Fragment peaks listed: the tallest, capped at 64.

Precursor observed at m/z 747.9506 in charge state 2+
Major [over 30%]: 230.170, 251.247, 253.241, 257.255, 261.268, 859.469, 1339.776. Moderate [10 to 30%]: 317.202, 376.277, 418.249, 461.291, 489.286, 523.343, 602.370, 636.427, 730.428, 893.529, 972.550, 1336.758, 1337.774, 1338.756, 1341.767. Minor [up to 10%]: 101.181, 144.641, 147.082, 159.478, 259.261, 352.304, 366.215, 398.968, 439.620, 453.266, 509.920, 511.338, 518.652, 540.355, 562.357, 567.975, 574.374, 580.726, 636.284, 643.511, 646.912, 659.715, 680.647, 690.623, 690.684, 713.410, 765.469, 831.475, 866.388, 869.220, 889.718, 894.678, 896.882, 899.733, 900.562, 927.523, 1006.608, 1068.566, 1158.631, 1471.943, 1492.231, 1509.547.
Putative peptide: (tmt)-SLNVSEIFK(tmt) (confidence 95%)
Mods: a TMT 6/10/11-plex tag on the N-terminus and a TMT 6/10/11-plex tag on K9
Formula: C63[13C]8H117N13[15N]2O19
Monoisotopic mass: 1493.8859 Da
Precursor error: +0.5 ppm
Share of listed intensity explained: 22%
Bond coverage: 5 of 8
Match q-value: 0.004
Organism: Mytilus galloprovincialis
Observed mass: 1493.887 Da
Residues whose order the peaks leave open: L2-S5
Annotated peaks: y1 (376.277); y2 (523.343); y3 (636.427); y4 (765.469); b1 (317.202); b5 (730.428); b6 (859.469); b7 (972.550); a6 (831.475); tag ion (230.170)

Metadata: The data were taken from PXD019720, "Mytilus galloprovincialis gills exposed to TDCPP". The analysed material came from Mytilus galloprovincialis. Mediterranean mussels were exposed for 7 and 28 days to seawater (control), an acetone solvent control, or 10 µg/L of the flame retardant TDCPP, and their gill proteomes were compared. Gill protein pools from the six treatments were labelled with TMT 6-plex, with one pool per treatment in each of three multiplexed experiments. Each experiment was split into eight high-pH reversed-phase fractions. Conditions of this sample: run type: fraction series; material: gills; mixed conditions: control, solvent control (acetone) and TDCPP 10 µg/L at 7 and 28 days; extract: high pH reversed-phase peptide fraction; fraction: fraction 6. The enzyme used for digestion was trypsin. The instrument used was LTQ Orbitrap Elite.